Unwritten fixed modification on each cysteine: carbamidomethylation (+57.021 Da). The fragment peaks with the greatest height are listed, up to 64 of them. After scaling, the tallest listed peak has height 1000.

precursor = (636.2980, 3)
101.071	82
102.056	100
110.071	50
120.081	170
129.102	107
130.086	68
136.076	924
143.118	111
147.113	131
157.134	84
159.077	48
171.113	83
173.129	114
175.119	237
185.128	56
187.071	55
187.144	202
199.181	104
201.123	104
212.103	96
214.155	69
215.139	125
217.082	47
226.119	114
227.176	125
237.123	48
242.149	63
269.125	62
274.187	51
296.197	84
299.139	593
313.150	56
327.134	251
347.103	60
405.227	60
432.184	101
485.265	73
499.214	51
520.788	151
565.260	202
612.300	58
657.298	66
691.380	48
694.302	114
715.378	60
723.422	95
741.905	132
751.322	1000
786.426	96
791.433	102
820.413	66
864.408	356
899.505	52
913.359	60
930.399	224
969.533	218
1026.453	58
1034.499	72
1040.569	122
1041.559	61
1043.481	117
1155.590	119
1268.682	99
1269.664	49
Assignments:
175.119 → y1
274.187 → y2
405.227 → y3
565.260 → y4
694.302 → y5
751.322 → y6
864.408 → y7
1034.499 → y9
212.103 → b2
269.125 → b3
432.184 → b4
657.298 → b6
930.399 → b9
1043.481 → b10
913.359 → b9-NH3
1026.453 → b10-NH3
143.118 → int GL-CO
159.077 → int EG-CO
171.113 → int GL
187.071 → int EG
199.181 → int LL-CO
217.082 → int SE
226.119 → int PQ
227.176 → int LL
313.150 → int PQS
347.103 → int GEC
499.214 → int PQSEG
612.300 → int PQSEGL
101.071 → imm Q
102.056 → imm E
136.076 → imm Y
Shortlist: {"NPGYPQSEGLLGECMVR": "99%"}
PTMs: only the fixed ones
Formula: C80H127N23O27S2
Theoretical neutral mass: 1905.8713 Da
Intensity explained: 56%
Cleavages seen: 13 of 16
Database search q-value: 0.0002
From protein: Endophilin-A2 (Sh3gl1, Q62419)
Residues: 83-99
Observed mass: 1905.872 Da
Residues the ladder does not order: N1-P2, P5-Q6, S7-E8
Likely co-fragmented peptide: YYVTIIDAPGHRDFIK, 3+, precursor 636.67. Ions: y1 147.113, b2 327.134, y8 969.533, y9 1040.569, y10 1155.590, y11 1268.682

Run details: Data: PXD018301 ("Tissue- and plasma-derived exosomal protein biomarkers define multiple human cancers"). Species in the dataset: Homo sapiens and Mus musculus. The sample: strain: AsPC-1 (pancreatic cancer cell line); material: exosomes from cell culture supernatant; extract: sequential ultracentrifugation, tryptic digest. enzyme=trypsin. Fragmentation type: HCD.